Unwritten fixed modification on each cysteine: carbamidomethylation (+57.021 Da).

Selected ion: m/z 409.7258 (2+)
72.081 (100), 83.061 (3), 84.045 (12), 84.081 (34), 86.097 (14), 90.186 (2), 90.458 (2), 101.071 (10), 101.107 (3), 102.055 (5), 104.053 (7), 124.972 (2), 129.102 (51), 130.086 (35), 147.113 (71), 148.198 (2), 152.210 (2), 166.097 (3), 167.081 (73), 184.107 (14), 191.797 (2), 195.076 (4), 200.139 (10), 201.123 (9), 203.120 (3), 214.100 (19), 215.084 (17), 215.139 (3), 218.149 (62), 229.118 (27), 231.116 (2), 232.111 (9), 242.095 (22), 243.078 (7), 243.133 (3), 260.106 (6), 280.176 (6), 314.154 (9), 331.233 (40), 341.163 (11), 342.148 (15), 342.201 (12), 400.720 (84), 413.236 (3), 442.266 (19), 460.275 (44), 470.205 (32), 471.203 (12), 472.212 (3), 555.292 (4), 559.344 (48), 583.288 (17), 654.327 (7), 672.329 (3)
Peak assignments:
147.113	y1 +K
218.149	y2 +A
331.233	y3 +L
460.275	y4 +E
559.344	y5 +V
280.176	y5++
260.106	b2 +QM
129.102	y1-H2O
130.086	y1-NH3
200.139	y2-H2O
201.123	y2-NH3
442.266	y4-H2O
242.095	b2-H2O
243.078	b2-NH3
341.163	b3-H2O
342.148	b3-NH3
470.205	b4-H2O
583.288	b5-H2O
654.327	b6-H2O
101.071	a1
232.111	a2
400.720	p-H2O++
203.120	int(MV-CO)
215.139	int(EL-CO)
229.118	int(VE)
231.116	int(MV)
243.133	int(EL)
342.201	int(VEL)
413.236	int(VELA)
72.081	immonium V
84.045	immonium E-H2O
84.081	immonium K-NH3
86.097	immonium L/I
101.107	immonium K
102.055	immonium E
104.053	immonium M
Top candidate: QMVELAK
Estimated probability: 99%
Alternative assignments: -
Modified residues: none
Chemical formula: C35H63N9O11S
Calculated mass: 817.4368 Da
Precursor mass error: +0.3 ppm
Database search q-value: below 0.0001
Source protein: 1-pyrroline-5-carboxylate dehydrogenase (rocA, A0ABM5M4L2)
Taxon: Bacillus atrophaeus

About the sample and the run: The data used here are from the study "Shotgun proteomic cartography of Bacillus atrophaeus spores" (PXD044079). This sample is of Bacillus atrophaeus ATCC 9372 origin. Recorded for this sample: strain: ATCC 9372; material: spores; extract: SDS-PAGE single band, trypsin digest. Cleaved with trypsin. Data acquired on Q Exactive HF.